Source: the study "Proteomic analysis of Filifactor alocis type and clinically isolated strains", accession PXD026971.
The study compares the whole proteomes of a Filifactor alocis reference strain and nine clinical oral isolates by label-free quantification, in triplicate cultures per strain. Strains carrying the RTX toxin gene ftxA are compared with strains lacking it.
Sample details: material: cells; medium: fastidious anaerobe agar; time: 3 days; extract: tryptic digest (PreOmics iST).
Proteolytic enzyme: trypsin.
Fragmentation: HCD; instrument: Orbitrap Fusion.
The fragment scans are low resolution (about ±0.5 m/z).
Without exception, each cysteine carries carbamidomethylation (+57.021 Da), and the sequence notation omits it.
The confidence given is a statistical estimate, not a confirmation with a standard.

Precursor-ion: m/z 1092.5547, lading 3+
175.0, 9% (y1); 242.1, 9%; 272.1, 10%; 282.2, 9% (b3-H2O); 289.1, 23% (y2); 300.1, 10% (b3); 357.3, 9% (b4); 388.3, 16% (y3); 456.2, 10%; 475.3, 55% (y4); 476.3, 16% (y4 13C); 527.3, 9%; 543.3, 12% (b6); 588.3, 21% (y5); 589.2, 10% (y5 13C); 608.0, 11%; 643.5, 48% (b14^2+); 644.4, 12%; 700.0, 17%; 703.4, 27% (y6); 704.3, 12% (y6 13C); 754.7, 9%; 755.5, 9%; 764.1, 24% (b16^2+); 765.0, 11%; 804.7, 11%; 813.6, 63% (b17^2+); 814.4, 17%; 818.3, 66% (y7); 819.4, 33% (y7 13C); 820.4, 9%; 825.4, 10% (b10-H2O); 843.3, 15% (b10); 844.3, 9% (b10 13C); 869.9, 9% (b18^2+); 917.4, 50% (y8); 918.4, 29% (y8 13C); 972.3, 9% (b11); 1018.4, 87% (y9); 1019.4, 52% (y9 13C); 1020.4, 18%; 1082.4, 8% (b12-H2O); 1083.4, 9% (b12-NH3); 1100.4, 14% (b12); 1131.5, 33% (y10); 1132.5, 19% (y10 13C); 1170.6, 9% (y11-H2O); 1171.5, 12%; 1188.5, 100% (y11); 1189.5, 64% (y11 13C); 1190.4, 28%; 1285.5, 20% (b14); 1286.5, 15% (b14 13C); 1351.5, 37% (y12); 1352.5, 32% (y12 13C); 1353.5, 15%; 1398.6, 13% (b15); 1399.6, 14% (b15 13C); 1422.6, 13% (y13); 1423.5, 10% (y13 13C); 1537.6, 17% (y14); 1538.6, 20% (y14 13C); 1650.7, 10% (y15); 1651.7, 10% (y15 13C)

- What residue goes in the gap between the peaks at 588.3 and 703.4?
  They sit 115.1 apart, and that matches aspartate (D) (residue mass 115.0).

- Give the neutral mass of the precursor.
  Neutral mass: 3274.642 Da; formula: (m/z − 1.00728) × 3.

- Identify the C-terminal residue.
  R (arginine).

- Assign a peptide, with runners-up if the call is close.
  VSIGDAGSGVEQNALQVLDAYGLTVDDISVNR
Conf.: 99%

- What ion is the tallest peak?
  The peak at m/z 1188.5 is y11: the last 11 residues (GLTVDDISVNR), charge 1+.